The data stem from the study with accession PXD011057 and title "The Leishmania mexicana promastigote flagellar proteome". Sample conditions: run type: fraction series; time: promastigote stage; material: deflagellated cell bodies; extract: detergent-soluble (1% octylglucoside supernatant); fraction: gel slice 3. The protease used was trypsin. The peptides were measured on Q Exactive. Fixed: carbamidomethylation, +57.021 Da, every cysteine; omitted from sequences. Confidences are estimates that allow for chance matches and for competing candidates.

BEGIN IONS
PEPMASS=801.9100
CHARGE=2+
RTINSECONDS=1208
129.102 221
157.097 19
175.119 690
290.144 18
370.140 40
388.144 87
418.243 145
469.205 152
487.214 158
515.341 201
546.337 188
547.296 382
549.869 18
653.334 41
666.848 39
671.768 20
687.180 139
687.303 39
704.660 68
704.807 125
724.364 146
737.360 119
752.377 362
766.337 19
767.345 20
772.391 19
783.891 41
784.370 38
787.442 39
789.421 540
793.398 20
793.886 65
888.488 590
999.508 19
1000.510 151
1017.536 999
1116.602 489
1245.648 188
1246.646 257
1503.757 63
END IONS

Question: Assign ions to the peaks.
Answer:
| m/z | ion |
|---|---|
| 129.102 | a2 |
| 157.097 | b2 |
| 175.119 | y1 |
| 290.144 | y2 |
| 418.243 | y3 |
| 469.205 | b6-18 |
| 487.214 | b6 |
| 546.337 | y4 |
| 666.848 | y11^2 |
| 752.377 | y14^2 |
| 772.391 | y6-17 |
| 789.421 | y6 |
| 793.398 | precursor-17^2 |
| 888.488 | y7 |
| 999.508 | y8-18 |
| 1000.510 | y8-17 |
| 1017.536 | y8 |
| 1116.602 | y9 |
| 1245.648 | y10 |
| 1246.646 | y10 13C |
| 1503.757 | y14 |

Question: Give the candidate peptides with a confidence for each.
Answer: VGGGSEVEVNEKKDR, probability 0.99

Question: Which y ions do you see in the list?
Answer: y1, y2, y3, y4, y6, y7, y8, y9, y10, y11 and y14.

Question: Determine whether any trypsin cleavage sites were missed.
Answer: Missed after K12 and K13; count 2.

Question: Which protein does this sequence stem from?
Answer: Chaperonin HSP60, mitochondrial (LMXM_36_2020, E9ASX7), residues 391 to 405; number of other genes with the same peptide: 1.